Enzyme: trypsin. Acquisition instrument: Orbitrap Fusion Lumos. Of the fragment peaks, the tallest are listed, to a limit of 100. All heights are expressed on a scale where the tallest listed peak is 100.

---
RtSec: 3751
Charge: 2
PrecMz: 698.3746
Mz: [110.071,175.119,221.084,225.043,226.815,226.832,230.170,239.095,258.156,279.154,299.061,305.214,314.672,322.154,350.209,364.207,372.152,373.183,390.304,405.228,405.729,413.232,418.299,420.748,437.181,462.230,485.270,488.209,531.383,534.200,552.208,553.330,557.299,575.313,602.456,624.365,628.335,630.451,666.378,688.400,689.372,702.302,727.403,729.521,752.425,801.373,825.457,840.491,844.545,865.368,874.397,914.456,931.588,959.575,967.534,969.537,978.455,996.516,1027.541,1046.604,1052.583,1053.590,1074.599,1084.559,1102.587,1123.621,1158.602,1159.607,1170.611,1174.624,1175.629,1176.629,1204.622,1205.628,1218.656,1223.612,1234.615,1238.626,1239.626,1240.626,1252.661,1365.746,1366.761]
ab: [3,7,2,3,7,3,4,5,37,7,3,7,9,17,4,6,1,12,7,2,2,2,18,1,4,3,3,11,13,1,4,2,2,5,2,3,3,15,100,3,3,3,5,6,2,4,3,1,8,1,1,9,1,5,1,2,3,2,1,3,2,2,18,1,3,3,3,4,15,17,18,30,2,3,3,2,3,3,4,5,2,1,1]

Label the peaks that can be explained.
175.119 -> y1+; 258.156 -> y2-CH4SO+; 305.214 -> whole tag; 322.154 -> y2+; 373.183 -> y3-CH4SO+; 390.304 -> a1+; 418.299 -> b1+; 437.181 -> y3+; 488.209 -> y4-CH4SO+; 531.383 -> b2+; 534.200 -> y4-H2O+; 552.208 -> y4+; 602.456 -> a3+; 630.451 -> b3+; 666.378 -> precursor-CH4SO++; 689.372 -> precursor-H2O++; 702.302 -> y6-CH4SO+; 729.521 -> b4+; 801.373 -> y7-CH4SO+; 844.545 -> b5+; 865.368 -> y7+; 914.456 -> y8-CH4SO+; 959.575 -> b6+; 978.455 -> y8+; 1046.604 -> a7+; 1074.599 -> b7+

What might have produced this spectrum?
[TMTpro]-ILVVDDDM[Oxidation]R
Reliability: very high
Apparently also in the isolation window: [TMTpro]-HDAVLEAGGLHIIGTER [z=3] - 462.230 -> y4+; 557.299 -> b2+; 575.313 -> y5+; 628.335 -> b3+; 688.400 -> y6+; 727.403 -> b4+; 825.457 -> y7+; 840.491 -> b5+; 969.537 -> b6+; 1052.583 -> y10+; 1123.621 -> y11+; 1252.661 -> y12+; 1365.746 -> y13+